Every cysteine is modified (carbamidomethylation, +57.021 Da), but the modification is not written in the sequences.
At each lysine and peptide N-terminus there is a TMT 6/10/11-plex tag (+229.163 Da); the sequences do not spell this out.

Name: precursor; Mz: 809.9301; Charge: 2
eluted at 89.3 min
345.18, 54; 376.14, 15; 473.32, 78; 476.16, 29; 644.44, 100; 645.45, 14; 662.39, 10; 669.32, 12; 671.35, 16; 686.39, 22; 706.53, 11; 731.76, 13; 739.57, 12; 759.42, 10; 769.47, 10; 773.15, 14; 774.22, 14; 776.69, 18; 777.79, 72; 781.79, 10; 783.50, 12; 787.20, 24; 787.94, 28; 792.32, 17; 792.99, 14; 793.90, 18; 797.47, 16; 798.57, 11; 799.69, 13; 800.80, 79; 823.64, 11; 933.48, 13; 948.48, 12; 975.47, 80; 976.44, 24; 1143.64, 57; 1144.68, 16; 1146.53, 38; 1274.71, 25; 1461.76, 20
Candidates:
1) DMPLSSDGNPK - secure, 99%
PTMs: only the fixed ones
Formula: C63[13C]8H117N15[15N]2O23S
Theoretical neutral mass: 1617.8438 Da
Precursor error: +1.1 ppm
Matched intensity: 63%
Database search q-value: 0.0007
Protein match: Transcription factor 20 (TCF20, Q9UGU0)
Species: Homo sapiens
Neutral mass: 1617.846 Da
Residues the ladder does not order: P3-L4, G8-N9
Explained peaks: b1 at 345.18 | y1 at 376.14 | y2 at 473.32 | b2 at 476.16 | y4 at 644.44 | y4+i at 645.45 | b4-17 at 669.32 | b4 at 686.39 | y5 at 759.42 | p-18^2 at 800.80 | y7 at 933.48 | b7 at 975.47 | b7+i at 976.44 | y9 at 1143.64 | y9+i at 1144.68 | b9 at 1146.53 | y10 at 1274.71

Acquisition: The analysed material came from Homo sapiens. Cleavage enzyme: trypsin. Which instrument and fragmentation? Orbitrap Fusion and CID. MS2 resolution: low (0.5 m/z tolerance).